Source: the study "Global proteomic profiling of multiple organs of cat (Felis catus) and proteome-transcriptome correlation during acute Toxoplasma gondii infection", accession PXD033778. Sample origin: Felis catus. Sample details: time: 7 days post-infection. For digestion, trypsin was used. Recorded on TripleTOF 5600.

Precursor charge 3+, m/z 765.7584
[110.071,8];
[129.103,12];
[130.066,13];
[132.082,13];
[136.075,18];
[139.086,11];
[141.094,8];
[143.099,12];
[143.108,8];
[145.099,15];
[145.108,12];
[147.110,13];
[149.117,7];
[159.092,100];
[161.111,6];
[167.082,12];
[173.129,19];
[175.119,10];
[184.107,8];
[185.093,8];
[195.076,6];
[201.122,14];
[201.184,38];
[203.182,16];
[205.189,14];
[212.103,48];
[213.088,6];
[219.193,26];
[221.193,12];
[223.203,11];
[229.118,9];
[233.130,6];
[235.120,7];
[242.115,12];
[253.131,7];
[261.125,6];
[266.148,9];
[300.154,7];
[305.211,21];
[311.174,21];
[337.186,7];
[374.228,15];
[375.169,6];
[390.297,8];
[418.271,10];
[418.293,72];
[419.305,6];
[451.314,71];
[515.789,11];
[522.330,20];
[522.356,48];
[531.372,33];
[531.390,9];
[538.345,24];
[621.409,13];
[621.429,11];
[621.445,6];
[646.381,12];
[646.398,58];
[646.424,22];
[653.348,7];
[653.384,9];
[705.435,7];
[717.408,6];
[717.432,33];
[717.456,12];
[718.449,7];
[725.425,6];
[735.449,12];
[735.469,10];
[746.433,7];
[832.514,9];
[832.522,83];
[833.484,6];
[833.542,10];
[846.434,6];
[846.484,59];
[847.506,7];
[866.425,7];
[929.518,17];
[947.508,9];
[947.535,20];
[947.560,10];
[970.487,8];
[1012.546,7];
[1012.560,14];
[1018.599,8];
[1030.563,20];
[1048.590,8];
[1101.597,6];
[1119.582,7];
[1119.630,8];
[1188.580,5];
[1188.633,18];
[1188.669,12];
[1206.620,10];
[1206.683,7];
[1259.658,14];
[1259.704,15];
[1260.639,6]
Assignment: [iTRAQ8plex]-LIDAETTASAWPNVAK[iTRAQ8plex] (confidence 0.99)
Modifications: an iTRAQ 8-plex tag on the N-terminus and an iTRAQ 8-plex tag on K16; Calculated mass: 2294.2732 Da; Intensity explained: 51%; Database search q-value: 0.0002; From protein: Triokinase/FMN cyclase (TKFC, A0ABI8AB51); Protein positions: 326-341
Fragment assignments: 159.092 [immonium W], 184.107 [internal PN-CO], 201.122 [internal ID-CO], 212.103 [internal PN], 229.118 [internal ID], 300.154 [internal IDA], 305.211 [tag ion], 311.174 [internal PNV], 390.297 [a1], 418.293 [b1], 451.314 [y1], 522.356 [y2], 531.372 [b2], 621.429 [y3], 646.398 [b3], 717.456 [b4], 718.449 [y4-NH3], 735.469 [y4], 832.522 [y5], 846.484 [b5], 929.518 [b6-H2O], 947.535 [b6], 1018.599 [y6], 1030.563 [b7-H2O], 1048.590 [b7], 1101.597 [b8-H2O], 1119.630 [b8], 1188.633 [b9-H2O], 1259.658 [b10-H2O]